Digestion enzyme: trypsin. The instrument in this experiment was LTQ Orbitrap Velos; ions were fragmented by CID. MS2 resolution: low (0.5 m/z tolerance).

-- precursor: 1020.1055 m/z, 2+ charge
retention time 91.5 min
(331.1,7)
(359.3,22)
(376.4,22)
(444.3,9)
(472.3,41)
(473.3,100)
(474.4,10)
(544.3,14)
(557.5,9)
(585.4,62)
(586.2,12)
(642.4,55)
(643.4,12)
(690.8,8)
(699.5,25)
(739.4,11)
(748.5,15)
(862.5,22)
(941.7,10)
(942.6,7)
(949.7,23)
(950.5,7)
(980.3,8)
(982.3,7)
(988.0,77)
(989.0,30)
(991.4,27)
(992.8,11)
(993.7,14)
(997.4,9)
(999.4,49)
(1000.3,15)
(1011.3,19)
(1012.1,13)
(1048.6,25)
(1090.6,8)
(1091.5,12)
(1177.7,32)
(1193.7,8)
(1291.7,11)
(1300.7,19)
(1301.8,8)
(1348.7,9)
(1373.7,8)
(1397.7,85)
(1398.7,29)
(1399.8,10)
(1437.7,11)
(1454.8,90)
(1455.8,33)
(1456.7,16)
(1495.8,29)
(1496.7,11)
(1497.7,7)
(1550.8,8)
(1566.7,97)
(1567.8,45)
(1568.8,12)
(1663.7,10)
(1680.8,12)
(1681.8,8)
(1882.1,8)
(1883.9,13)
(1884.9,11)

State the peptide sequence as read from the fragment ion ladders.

The neutral mass of the precursor (m/z 1020.1055, 2+) is 2038.196 Da.

The y-ion series, read from the C-terminus, with a start of 19.018 (water plus a proton):
y1 376.4: +357.4 = K(+229.16)
y2 473.3: +96.9 = P
y3 544.3: +71.0 = A
y5 748.5: +204.2 = a gap, perhaps F + G, or G + M(+15.99)
y6 862.5: +114.0 = N
y7 991.4: +128.9 = E
y8 1090.6: +99.2 = V
y10 1300.7: +210.1 = a gap, perhaps L/I + P
y11 1397.7: +97.0 = P
y12 1454.8: +57.1 = G
y14 1680.8: +226.0 = a gap, perhaps E + P, or L/I + L/I
Last y ion to MH+: 358.4 = E with the terminal +229.16

b ladder (N-terminus first), start = proton (1.007):
b2 472.3: +471.3 = a gap, perhaps E + L/I, or N + Q, after taking off the terminal +229.16
b3 585.4: +113.1 = L/I
b4 642.4: +57.0 = G
b5 739.4: +97.0 = P
b7 949.7: +210.3 = a gap, perhaps L/I + P
b8 1048.6: +98.9 = V
b9 1177.7: +129.1 = E
b10 1291.7: +114.0 = N
b11 1348.7: +57.0 = G
b12 1495.8: +147.1 = F
b13 1566.7: +70.9 = A
From the final b ion to the full peptide (MH+, water subtracted): 454.5 = a gap, perhaps K(+229.16) + P

From b 472.3, y 1680.8 and the neutral mass: 112.9 = L/I

These singly charged ions give only part of the sequence: (tmt)-ELLGP<gap 210.3>VENGFAPK(tmt). L stands for leucine or isoleucine, which have the same mass.

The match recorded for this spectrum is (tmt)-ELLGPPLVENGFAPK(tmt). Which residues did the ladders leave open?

PL weighs 210.137, for the gap of 210.3.
Total: 2038.187 Da calculated, 2038.196 Da from the precursor.

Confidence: very high, 99%
Peak labels: 331.1 = a(1)+, 359.3 = b(1)+ or y(1)-NH3+, 376.4 = y(1)+, 444.3 = a(2)+, 472.3 = b(2)+, 473.3 = y(2)+, 474.4 = y(2)+ M+1, 544.3 = y(3)+, 585.4 = b(3)+, 586.2 = b(3)+ M+1, 642.4 = b(4)+, 643.4 = b(4)+ M+1, 699.5 = y(11)++, 739.4 = b(5)+, 748.5 = y(5)+, 862.5 = y(6)+, 949.7 = b(7)+, 950.5 = b(7)+ M+1, 991.4 = y(7)+, 1011.3 = parent-H2O++, 1048.6 = b(8)+, 1090.6 = y(8)+, 1177.7 = b(9)+, 1291.7 = b(10)+, 1300.7 = y(10)+, 1301.8 = y(10)+ M+1, 1348.7 = b(11)+, 1397.7 = y(11)+, 1398.7 = y(11)+ M+1, 1437.7 = y(12)-NH3+, 1454.8 = y(12)+, 1455.8 = y(12)+ M+1, 1495.8 = b(12)+, 1496.7 = b(12)+ M+1, 1550.8 = y(13)-NH3+, 1566.7 = b(13)+, 1680.8 = y(14)+, 1681.8 = y(14)+ M+1